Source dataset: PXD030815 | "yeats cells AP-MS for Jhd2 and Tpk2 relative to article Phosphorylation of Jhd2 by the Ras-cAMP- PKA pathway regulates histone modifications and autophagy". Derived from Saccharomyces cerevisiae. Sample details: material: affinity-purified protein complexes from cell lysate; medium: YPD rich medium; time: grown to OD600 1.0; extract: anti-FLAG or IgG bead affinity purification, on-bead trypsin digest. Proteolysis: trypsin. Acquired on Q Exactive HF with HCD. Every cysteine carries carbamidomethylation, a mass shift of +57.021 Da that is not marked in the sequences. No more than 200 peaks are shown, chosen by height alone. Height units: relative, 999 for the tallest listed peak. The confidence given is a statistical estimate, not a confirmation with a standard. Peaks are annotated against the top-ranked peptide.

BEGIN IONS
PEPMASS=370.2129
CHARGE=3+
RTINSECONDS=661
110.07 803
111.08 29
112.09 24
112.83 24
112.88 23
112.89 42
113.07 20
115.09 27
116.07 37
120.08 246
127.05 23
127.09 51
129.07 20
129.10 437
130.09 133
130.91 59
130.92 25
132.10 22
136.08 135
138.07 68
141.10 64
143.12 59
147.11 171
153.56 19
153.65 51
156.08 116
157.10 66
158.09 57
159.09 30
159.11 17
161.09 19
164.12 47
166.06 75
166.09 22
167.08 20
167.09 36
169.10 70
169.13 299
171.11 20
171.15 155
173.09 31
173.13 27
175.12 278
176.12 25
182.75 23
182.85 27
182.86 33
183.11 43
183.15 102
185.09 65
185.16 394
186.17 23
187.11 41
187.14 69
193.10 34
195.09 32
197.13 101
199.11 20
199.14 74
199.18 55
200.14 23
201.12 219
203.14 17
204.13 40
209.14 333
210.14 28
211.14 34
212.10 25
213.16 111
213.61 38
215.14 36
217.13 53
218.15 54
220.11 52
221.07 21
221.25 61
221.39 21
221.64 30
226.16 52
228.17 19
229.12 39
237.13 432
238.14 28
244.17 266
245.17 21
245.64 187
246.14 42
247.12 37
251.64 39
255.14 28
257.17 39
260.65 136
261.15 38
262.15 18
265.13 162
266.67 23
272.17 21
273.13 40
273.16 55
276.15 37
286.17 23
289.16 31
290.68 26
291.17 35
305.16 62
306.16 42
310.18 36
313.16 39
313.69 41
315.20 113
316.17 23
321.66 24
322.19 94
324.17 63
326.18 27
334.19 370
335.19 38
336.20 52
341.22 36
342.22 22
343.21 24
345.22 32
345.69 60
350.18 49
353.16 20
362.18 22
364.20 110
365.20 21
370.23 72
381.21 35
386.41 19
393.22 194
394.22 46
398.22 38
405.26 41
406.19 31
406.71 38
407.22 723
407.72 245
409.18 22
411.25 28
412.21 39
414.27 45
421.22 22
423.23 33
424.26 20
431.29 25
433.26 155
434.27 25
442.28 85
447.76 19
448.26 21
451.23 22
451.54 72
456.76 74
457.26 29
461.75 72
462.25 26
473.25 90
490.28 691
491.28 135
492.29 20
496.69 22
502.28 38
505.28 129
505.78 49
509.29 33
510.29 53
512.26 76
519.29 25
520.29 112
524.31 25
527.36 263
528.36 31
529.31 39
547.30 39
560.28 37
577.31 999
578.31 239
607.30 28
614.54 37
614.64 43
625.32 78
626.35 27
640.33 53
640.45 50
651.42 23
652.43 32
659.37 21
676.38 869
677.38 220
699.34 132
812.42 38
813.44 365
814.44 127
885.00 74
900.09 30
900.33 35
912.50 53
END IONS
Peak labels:
175.12,y1
322.19,y2
393.22,y3
490.28,y4
245.64,y4^2
577.31,y5
289.16,y5^2
676.38,y6
813.44,y7
407.22,y7^2
912.50,y8
456.76,y8^2
505.28,y9^2
197.13,b2
433.26,b4
217.13,b4^2
266.67,b5^2
310.18,b6^2
158.09,y1-NH3
305.16,y2-NH3
473.25,y4-NH3
560.28,y5-NH3
398.22,y7-H2O^2
169.13,a2
405.26,a4
141.10,int(PA-CO)
157.10,int(SP-CO)
159.11,int(VS-CO)
169.10,int(PA)
185.09,int(SP)
187.11,int(VS)
209.14,int(VH-CO)
237.13,int(VH)
306.16,int(HVS-H2O)
324.17,int(HVS)
334.19,int(PVH)
336.20,int(VHV)
421.22,int(HVSP)
423.23,int(VHVS)
520.29,int(PVHVS)
110.07,imm. H
112.09,imm. R-NH3
120.08,imm. F
111.08,imm. H isotope
176.12,y1 isotope
210.14,int(VH-CO) isotope
238.14,int(VH) isotope
246.14,y4^2 isotope
335.19,int(PVH) isotope
394.22,y3 isotope
407.72,y7^2 isotope
434.27,b4 isotope
457.26,y8^2 isotope
491.28,y4 isotope
505.78,y9^2 isotope
578.31,y5 isotope
677.38,y6 isotope
814.44,y7 isotope
Assignment: VPVHVSPAFR, probability 0.99
Molecular formula: C52H81N15O12; Calculated monoisotopic mass: 1107.6189 Da; Precursor error: -1.8 ppm; Bond coverage: 9 of 9; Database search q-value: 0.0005; Protein: Small ribosomal subunit protein uS17A (RPS11A, P0CX47); Position in protein: 107-116; Taxon: Saccharomyces cerevisiae; Observed mass: 1107.617 Da; Peptide ends: one end was not made by the enzyme; Order taken from the database: none